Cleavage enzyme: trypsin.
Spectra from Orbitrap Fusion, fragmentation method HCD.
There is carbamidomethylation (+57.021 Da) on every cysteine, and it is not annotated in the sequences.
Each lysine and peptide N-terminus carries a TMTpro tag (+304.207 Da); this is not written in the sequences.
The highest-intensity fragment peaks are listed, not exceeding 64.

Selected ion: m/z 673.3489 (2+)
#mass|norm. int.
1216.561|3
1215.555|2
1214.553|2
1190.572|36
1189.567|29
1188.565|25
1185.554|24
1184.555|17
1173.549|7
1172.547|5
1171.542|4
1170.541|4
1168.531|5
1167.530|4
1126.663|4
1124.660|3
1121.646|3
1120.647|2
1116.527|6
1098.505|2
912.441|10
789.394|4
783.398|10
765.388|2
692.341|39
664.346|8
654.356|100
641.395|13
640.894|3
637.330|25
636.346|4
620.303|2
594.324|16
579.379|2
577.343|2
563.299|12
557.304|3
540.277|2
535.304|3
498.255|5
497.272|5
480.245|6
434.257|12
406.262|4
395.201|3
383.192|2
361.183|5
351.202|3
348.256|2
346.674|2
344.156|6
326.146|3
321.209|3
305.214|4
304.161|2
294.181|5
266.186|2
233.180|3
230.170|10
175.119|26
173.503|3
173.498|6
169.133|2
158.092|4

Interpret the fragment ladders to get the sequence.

Charge 2+ and m/z 673.3489 put the neutral mass of the precursor at 1344.683 Da.

Series: y; read from: C-terminus; start: water plus a proton (19.018):
y1 175.119: +156.101 = R
y2 304.161: +129.042 = E
y3 361.183: +57.022 = G
y5 557.304: +196.121 = a gap that fits P + V (order open)
y6 654.356: +97.052 = P
y7 783.398: +129.042 = E
y8 912.441: +129.043 = E
The whole peptide (MH+) lies 433.25 above the last y ion, matching E with the terminal +304.21

The b ladder begins at 1.007 (a proton) and is read from the N-terminus:
b1 434.257: +433.250 = E with the terminal +304.21
b2 563.299: +129.042 = E
b3 692.341: +129.042 = E
b4 789.394: +97.053 = P

From these steps alone: EEEP{196.121}GER.

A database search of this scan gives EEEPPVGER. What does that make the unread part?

PV weighs 196.121, for the gap of 196.121.
Calculated mass 1344.685 Da; observed 1344.683 Da.

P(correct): 0.99
Peak identities:
158.092: y1-NH3
175.119: y1
294.181: PPV internal
304.161: y2
305.214: cleaved tag
344.156: y3-NH3
351.202: PPVG internal
361.183: y3
383.192: PVGE internal
406.262: a1
434.257: b1
480.245: PPVGE internal
535.304: a2
540.277: y5-NH3
557.304: y5
563.299: b2
636.346: y6-H2O
637.330: y6-NH3
654.356: y6
664.346: p-H2O^2
692.341: b3
765.388: y7-H2O
783.398: y7
789.394: b4
912.441: y8